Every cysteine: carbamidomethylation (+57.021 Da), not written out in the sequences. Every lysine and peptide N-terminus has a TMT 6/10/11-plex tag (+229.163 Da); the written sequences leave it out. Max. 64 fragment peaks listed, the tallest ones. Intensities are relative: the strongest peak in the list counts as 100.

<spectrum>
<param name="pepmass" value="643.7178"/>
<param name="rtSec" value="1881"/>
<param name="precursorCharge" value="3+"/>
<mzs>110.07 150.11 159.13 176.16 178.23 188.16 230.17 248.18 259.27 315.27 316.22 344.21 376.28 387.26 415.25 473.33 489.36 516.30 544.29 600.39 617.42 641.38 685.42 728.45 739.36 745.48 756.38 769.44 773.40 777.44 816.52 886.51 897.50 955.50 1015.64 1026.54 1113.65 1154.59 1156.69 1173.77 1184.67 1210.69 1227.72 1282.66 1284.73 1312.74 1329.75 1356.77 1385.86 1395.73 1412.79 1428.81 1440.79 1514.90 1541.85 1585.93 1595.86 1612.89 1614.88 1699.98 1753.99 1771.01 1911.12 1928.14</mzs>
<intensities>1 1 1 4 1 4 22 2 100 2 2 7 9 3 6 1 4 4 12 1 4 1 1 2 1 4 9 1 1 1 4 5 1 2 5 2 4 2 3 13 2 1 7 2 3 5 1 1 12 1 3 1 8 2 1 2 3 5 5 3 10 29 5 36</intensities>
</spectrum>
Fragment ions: tag ion at 230.17, a1 at 316.22, b1 at 344.21, y1 at 376.28, a2 at 387.26, b2 at 415.25, y2 at 489.36, a3 at 516.30, b3 at 544.29, y3-NH3 at 600.39, y3 at 617.42, int(PDKA) at 641.38, int(KAQQ) at 685.42, y4-NH3 at 728.45, y4 at 745.48, b5 at 756.38, int(PDKAQ) at 769.44, b10(2+) at 777.44, y5 at 816.52, int(PDKAQQ) at 897.50, y6 at 1173.77, b7 at 1184.67, a8 at 1284.73, b8 at 1312.74, y8 at 1385.86, a9 at 1412.79, b9 at 1440.79, y9 at 1514.90, y10 at 1585.93
Potential peptides: {"NAEPDKAQQIK": "firm, 99%"}
Mods: only the fixed ones
Cleavages seen: 9 of 10
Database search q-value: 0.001
Protein: FMN-dependent NADH:quinone oxidoreductase 2 (azoR2, O32224)
Location: 187-197
Protein's organism: Bacillus subtilis
Order not fixed by the main ion series: P4-D5

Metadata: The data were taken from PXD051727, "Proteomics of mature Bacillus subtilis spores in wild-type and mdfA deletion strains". Organism of origin: Bacillus subtilis PY79. Proteolysis: trypsin. Tandem mass spectra were obtained on Orbitrap Fusion.